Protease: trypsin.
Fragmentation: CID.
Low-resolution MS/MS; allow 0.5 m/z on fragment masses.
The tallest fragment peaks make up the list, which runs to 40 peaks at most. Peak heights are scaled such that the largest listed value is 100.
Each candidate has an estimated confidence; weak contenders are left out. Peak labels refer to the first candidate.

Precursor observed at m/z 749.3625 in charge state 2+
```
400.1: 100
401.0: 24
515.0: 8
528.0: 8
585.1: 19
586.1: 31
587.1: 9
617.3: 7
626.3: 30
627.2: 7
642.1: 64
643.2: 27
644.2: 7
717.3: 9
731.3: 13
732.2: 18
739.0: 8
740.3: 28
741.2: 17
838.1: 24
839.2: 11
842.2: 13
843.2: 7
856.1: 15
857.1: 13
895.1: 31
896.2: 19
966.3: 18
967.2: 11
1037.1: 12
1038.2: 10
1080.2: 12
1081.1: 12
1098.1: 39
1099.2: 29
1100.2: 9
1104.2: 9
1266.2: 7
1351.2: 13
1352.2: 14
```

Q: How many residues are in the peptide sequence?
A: 14 residues in total.

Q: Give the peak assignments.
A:
y_4	400.1
y_7	642.1
b_10	1098.1
b_8-H2O	895.1
y_12++	626.3
b_10 isotope	1099.2
precursor-H2O++	740.3
y_7 isotope	643.2
y_4 isotope	401.0
b_8-H2O isotope	896.2
y_6	585.1
b_7	856.1
y_9	842.2
y_11	1104.2
y_5	528.0
b_6-H2O	739.0
y_9 isotope	843.2
y_12-H2O++	617.3

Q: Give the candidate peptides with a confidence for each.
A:
- VFFDM(+15.99)TVGGQPAGR (0.99)

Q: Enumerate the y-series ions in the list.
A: y4, y5, y6, y7, y9, y11 and y12.

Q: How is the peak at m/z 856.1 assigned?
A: That peak, m/z 856.1, is b_7: the first 7 residues (VFFDMTV), charge 1+.